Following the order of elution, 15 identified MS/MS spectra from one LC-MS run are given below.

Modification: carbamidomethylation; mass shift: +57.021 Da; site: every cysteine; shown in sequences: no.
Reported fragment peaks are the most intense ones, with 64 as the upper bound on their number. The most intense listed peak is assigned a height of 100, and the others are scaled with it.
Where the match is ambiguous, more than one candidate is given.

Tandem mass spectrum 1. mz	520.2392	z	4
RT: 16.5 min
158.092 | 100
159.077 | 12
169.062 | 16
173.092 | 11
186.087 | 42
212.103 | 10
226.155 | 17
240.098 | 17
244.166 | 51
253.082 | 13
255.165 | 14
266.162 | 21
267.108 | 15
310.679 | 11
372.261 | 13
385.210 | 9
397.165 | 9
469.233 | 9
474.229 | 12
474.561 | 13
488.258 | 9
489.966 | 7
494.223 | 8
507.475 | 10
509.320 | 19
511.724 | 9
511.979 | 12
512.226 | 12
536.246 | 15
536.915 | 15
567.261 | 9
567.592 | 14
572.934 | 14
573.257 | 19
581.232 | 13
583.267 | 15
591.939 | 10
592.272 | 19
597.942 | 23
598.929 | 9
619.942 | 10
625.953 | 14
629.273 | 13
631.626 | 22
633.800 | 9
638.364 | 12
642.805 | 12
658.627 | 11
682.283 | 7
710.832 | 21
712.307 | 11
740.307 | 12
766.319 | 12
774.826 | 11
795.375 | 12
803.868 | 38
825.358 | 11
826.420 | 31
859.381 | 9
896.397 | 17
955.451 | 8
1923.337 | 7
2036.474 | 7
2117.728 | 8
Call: NATGQGEHEQAEGMEHKPK [high]
Peak assignments: 244.17 y2; 372.26 y3; 509.32 y4; 255.17 y4^2+; 638.36 y5; 385.21 y6^2+; 826.42 y7; 955.45 y8; 710.83 y12^2+; 474.23 y12^3+; 803.87 y14^2+; 536.25 y14^3+; 896.40 y16^2+; 597.94 y16^3+; 631.63 y17^3+; 186.09 b2; 226.16 y2-H2O; 310.68 y5-H2O^2+; 469.23 y8-H2O^2+; 633.80 y11-NH3^2+; 859.38 y15-NH3^2+; 169.06 b2-NH3; 158.09 a2; 159.08 int. TG; 173.09 int. AT; 266.16 int. HK; 267.11 int. EH; 474.56 y12^3+ 13C

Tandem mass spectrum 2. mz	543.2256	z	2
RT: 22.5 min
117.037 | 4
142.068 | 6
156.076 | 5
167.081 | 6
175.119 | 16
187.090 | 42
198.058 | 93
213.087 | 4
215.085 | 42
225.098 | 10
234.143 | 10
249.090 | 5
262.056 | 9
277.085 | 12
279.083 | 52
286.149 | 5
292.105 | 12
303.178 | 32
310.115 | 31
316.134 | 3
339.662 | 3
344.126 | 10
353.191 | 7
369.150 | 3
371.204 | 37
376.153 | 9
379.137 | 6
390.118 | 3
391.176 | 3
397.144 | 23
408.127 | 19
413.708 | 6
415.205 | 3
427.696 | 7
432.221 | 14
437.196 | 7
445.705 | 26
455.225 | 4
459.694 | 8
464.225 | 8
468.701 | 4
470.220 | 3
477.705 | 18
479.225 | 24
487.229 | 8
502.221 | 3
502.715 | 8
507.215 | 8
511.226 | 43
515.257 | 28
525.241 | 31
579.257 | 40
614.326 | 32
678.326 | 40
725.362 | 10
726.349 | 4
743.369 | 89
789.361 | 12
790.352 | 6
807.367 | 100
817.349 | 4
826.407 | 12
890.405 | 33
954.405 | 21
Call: MM(+15.99)EVM(+15.99)EQR [high]
Peak assignments: 175.12 y1; 303.18 y2; 432.22 y3; 579.26 y4; 678.33 y5; 807.37 y6; 954.41 y7; 477.71 y7^2+; 279.08 b2; 408.13 b3; 286.15 y2-NH3; 515.26 y4-CH4SO; 614.33 y5-CH4SO; 743.37 y6-CH4SO; 789.36 y6-H2O; 890.41 y7-CH4SO; 445.71 y7-CH4SO^2+; 468.70 y7-H2O^2+; 215.09 b2-CH4SO; 344.13 b3-CH4SO; 390.12 b3-H2O; 511.23 prec-CH4SO^2+; 376.15 int. M(+15.99)EV

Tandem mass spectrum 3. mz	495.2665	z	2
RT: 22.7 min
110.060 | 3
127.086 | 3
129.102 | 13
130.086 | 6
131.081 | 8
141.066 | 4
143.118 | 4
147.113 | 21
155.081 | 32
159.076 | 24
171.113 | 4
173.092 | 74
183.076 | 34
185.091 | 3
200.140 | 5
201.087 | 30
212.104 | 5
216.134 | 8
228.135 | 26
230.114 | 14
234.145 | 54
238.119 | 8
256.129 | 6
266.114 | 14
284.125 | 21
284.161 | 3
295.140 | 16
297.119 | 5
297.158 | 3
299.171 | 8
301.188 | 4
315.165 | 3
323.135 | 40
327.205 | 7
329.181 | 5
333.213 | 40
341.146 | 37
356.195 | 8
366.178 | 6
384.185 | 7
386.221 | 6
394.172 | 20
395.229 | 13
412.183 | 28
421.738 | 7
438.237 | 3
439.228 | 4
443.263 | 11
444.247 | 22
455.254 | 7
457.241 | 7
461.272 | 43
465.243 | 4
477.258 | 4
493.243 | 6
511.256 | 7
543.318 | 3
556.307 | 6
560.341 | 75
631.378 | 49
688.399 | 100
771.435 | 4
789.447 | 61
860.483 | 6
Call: EATGAVQVSK [high]
Peak assignments: 147.11 y1; 234.15 y2; 333.21 y3; 461.27 y4; 560.34 y5; 631.38 y6; 688.40 y7; 789.45 y8; 395.23 y8^2+; 860.48 y9; 201.09 b2; 129.10 y1-H2O; 130.09 y1-NH3; 216.13 y2-H2O; 443.26 y4-H2O; 444.25 y4-NH3; 543.32 y5-NH3; 771.44 y8-H2O; 386.22 y8-H2O^2+; 421.74 y9-H2O^2+; 183.08 b2-H2O; 284.13 b3-H2O; 341.15 b4-H2O; 412.18 b5-H2O; 511.26 b6-H2O; 173.09 a2; 131.08 int. TG-CO; 141.07 int. TG-H2O; 143.12 int. AV-CO; 159.08 int. TG; 171.11 int. AV; 200.14 int. VQ-CO; 212.10 int. ATG-H2O; 228.14 int. VQ; 230.11 int. ATG; 297.16 int. QVS-H2O; 299.17 int. AVQ; 315.17 int. QVS; 327.21 int. VQV; 329.18 int. TGAV; 356.20 int. GAVQ

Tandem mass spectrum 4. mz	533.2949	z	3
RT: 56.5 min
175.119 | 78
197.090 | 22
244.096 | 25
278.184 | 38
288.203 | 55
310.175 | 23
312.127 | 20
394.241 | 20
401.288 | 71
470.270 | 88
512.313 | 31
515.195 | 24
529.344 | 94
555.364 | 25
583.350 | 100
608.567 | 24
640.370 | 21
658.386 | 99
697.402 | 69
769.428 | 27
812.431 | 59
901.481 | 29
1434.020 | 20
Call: LREALNDQEQLLR [high]
Peak assignments: 175.12 y1; 288.20 y2; 401.29 y3; 529.34 y4; 658.39 y5; 901.48 y7; 470.27 b4; 583.35 b5; 697.40 b6; 812.43 b7; 512.31 y4-NH3; 640.37 y5-H2O; 769.43 y6-NH3; 555.36 a5

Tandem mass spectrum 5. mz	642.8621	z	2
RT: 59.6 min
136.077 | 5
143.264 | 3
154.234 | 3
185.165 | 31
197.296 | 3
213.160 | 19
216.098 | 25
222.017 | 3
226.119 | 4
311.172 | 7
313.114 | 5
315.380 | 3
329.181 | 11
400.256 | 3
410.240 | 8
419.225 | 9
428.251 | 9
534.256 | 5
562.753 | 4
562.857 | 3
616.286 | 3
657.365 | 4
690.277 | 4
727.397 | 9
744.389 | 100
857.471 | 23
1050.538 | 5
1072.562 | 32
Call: VLSQIPLDSGQK [fairly high]
Peak assignments: 419.23 y4; 534.26 y5; 744.39 y7; 857.47 y8; 1072.56 y10; 213.16 b2; 428.25 b4; 410.24 b4-H2O; 185.17 a2; 400.26 a4; 216.10 int. SQ; 311.17 int. LSQ-H2O; 329.18 int. LSQ

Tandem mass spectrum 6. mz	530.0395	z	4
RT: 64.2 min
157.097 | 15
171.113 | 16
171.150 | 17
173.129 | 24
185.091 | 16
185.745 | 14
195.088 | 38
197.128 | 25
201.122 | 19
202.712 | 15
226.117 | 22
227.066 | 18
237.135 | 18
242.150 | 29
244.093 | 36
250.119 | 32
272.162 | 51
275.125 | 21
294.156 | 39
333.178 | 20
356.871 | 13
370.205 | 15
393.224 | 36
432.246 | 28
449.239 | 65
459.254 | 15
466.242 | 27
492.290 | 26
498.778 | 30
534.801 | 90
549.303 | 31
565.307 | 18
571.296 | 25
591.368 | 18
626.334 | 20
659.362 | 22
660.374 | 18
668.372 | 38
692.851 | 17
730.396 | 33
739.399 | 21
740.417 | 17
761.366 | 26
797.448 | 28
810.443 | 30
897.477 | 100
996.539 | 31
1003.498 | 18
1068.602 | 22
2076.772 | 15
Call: AAVVGHVVADTTVSAAHVVADK [fairly high]
Peak assignments: 333.18 y3; 432.25 y4; 668.37 y6; 739.40 y7; 370.21 y7^2+; 810.44 y8; 897.48 y9; 449.24 y9^2+; 996.54 y10; 498.78 y10^2+; 549.30 y11^2+; 692.85 y14^2+; 242.15 b3; 294.16 int. VGH; 393.22 int. VVGH

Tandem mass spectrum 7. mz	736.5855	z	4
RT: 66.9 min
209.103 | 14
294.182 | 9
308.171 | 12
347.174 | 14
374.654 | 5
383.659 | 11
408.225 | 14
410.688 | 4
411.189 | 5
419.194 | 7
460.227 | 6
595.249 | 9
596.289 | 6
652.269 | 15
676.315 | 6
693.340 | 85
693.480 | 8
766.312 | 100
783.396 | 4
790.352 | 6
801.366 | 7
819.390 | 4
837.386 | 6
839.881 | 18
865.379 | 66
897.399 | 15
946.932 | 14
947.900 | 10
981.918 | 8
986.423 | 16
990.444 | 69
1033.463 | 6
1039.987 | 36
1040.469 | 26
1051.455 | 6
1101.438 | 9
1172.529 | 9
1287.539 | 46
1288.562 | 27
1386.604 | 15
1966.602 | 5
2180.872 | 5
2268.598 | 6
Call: AHVDGDGNVVSVDVREDQGGEDPGMNFK [high]
Peak assignments: 294.18 y2; 408.23 y3; 596.29 y5; 693.34 y6; 347.17 y6^2+; 1051.46 y10; 790.35 y14^2+; 839.88 y15^2+; 897.40 y16^2+; 990.44 y18^2+; 1039.99 y19^2+; 209.10 b2; 308.17 b3; 595.25 b6; 652.27 b7; 766.31 b8; 383.66 b8^2+; 865.38 b9; 676.32 y6-NH3; 374.65 b8-H2O^2+; 1033.46 b11-H2O; 837.39 a9

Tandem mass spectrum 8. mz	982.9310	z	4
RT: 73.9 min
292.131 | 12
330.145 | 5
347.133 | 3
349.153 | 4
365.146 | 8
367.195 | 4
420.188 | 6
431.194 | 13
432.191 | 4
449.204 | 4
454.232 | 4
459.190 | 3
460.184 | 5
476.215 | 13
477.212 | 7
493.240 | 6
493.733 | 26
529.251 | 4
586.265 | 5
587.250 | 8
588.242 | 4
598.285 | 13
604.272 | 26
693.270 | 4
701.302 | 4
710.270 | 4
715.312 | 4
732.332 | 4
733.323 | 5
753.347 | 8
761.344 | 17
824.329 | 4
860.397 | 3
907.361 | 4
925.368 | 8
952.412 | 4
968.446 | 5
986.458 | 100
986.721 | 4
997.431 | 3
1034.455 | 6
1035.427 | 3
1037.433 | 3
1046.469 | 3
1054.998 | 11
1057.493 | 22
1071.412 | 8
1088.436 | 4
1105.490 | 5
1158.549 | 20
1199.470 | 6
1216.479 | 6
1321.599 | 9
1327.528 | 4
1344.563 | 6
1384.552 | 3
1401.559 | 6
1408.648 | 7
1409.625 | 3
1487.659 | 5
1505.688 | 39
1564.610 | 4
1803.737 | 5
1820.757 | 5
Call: NSYGSNSNTYQQGYQQPSYQQPSYTAPQYGSSYGK [high]
Peak assignments: 367.20 y3; 454.23 y4; 598.29 y6; 761.34 y7; 986.46 y9; 493.73 y9^2+; 1057.49 y10; 529.25 y10^2+; 1158.55 y11; 1321.60 y12; 1408.65 y13; 1505.69 y14; 753.35 y14^2+; 1055.00 y19^2+; 365.15 b3; 710.27 b7; 824.33 b8; 925.37 b9; 1088.44 b10; 1216.48 b11; 1344.56 b12; 1401.56 b13; 1564.61 b14; 1820.76 b16; 968.45 y9-H2O; 1487.66 y14-H2O; 997.43 y18-H2O^2+; 1046.47 y19-NH3^2+; 347.13 b3-H2O; 907.36 b9-H2O; 1071.41 b10-NH3; 1199.47 b11-NH3; 1327.53 b12-NH3; 1384.55 b13-NH3; 1803.74 b16-NH3; 292.13 int. YQ; 349.15 int. QGY; 420.19 int. YQQ; 449.20 int. PSYT; 476.22 int. QPSY; 477.21 int. YQQG; 604.27 int. PSYQQ

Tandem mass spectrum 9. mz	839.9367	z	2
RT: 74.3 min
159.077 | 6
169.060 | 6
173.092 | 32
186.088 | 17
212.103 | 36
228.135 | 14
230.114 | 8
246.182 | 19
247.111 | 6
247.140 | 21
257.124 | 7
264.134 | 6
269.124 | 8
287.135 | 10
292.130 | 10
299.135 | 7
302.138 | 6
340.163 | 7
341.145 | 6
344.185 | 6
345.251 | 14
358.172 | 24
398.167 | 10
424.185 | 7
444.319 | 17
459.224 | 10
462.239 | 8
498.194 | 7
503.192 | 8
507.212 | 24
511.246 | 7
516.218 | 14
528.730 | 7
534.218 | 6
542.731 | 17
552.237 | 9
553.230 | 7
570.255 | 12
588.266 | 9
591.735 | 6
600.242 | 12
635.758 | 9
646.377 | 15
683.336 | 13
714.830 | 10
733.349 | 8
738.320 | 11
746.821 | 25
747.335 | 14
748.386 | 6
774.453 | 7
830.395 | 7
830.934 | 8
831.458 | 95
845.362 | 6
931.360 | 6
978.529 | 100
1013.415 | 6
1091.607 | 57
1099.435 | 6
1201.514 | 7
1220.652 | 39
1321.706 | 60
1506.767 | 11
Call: TAGQTELFGQSDVVVK [high]
Peak assignments: 246.18 y2; 345.25 y3; 444.32 y4; 646.38 y6; 831.46 y8; 978.53 y9; 1091.61 y10; 1220.65 y11; 1321.71 y12; 1506.77 y14; 173.09 b2; 230.11 b3; 358.17 b4; 459.22 b5; 588.27 b6; 212.10 b3-H2O; 340.16 b4-H2O; 341.15 b4-NH3; 570.26 b6-H2O; 683.34 b7-H2O; 830.93 prec-H2O^2+; 186.09 int. GQ; 257.12 int. AGQ; 269.12 int. GQT-H2O; 287.14 int. GQT; 302.14 int. SDV; 344.19 int. TEL

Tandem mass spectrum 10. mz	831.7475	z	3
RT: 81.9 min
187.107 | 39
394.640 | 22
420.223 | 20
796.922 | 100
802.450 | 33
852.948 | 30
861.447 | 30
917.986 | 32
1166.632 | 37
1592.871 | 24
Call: SVDGGNELEPETVHVQPATISWK [fairly high]
Peak assignments: 420.22 y3; 802.45 y7; 1166.63 y10; 796.92 y14^2+; 861.45 y15^2+; 917.99 y16^2+; 187.11 b2

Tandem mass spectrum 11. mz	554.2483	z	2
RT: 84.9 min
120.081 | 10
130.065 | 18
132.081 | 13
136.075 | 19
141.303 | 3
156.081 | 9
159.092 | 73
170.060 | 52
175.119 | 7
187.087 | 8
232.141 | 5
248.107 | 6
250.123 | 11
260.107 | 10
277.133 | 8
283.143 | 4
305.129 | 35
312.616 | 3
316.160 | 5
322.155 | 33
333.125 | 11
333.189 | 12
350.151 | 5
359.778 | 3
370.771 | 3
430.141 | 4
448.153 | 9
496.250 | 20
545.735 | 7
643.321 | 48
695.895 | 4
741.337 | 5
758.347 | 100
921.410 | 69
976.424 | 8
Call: WYDFYTGR [high]
Peak assignments: 175.12 y1; 232.14 y2; 333.19 y3; 496.25 y4; 643.32 y5; 758.35 y6; 921.41 y7; 350.15 b2; 316.16 y3-NH3; 322.16 a2; 545.74 prec-NH3^2+; 120.08 F immonium; 136.08 Y immonium; 159.09 W immonium

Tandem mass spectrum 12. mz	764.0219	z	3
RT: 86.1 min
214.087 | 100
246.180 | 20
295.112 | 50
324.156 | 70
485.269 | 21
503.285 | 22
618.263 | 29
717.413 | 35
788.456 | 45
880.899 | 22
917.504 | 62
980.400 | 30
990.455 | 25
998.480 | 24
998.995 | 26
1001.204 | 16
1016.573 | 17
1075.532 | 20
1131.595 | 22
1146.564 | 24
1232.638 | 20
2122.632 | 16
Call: FM(+15.99)PPEPDNNTDVEATIEQVK [high]
Peak assignments: 246.18 y2; 503.29 y4; 717.41 y6; 788.46 y7; 917.50 y8; 1016.57 y9; 1131.60 y10; 1232.64 y11; 998.48 y18^2+; 295.11 b2; 618.26 b5; 485.27 y4-H2O; 324.16 int. PPE

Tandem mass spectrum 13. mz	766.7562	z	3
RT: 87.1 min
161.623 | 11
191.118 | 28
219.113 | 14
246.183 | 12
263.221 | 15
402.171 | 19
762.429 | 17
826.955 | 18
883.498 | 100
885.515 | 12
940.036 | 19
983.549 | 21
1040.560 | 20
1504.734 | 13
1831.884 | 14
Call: AFNSIIEANRLPSGTPELAAVK [fairly high]
Peak assignments: 246.18 y2; 885.52 y9; 762.43 y15^2+; 826.96 y16^2+; 883.50 y17^2+; 940.04 y18^2+; 983.55 y19^2+; 1040.56 y20^2+; 219.11 b2; 402.17 b4-H2O; 191.12 a2

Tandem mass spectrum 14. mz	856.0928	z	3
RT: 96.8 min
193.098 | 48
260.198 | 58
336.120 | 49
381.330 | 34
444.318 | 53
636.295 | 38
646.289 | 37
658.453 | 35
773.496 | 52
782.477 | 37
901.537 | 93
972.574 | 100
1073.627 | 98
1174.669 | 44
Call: GYDSAGLAVDSGPDSTTAQDTIAIIK [fairly high]
Peak assignments: 260.20 y2; 444.32 y4; 658.45 y6; 901.54 y8; 972.57 y9; 1073.63 y10; 1174.67 y11; 336.12 b3; 646.29 b7-H2O; 193.10 a2

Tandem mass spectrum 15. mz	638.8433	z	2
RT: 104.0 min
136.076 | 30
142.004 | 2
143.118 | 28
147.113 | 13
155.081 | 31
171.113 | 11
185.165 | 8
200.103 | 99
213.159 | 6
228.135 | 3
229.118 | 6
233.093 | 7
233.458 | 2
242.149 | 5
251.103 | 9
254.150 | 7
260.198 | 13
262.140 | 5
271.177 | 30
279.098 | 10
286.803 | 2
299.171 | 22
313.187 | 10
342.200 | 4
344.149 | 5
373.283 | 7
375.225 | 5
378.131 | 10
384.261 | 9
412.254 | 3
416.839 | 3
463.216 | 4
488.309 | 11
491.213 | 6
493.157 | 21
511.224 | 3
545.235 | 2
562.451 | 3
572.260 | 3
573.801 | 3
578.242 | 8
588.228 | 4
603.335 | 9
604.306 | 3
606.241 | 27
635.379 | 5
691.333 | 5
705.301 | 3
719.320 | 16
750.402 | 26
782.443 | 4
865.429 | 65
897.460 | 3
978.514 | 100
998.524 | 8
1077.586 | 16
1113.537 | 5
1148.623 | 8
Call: GAAVLDFDDIIK [high]
Peak assignments: 147.11 y1; 260.20 y2; 373.28 y3; 488.31 y4; 603.34 y5; 750.40 y6; 865.43 y7; 978.51 y8; 1077.59 y9; 1148.62 y10; 200.10 b3; 299.17 b4; 412.25 b5; 271.18 a4; 384.26 a5; 143.12 int. AV-CO; 171.11 int. AV; 185.17 int. VL-CO; 213.16 int. VL; 229.12 int. LD; 242.15 int. AAV; 342.20 int. DII; 378.13 int. DFD; 491.21 int. LDFD; 493.16 int. DFDD

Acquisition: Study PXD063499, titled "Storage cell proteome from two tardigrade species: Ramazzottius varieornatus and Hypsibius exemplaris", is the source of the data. Species in the dataset: Ramazzottius varieornatus and Hypsibius exemplaris. The sample: material: storage cells; treatment: starved 48 h. Enzyme: trypsin. Precursors were fragmented using HCD; instrument: Orbitrap Exploris 480.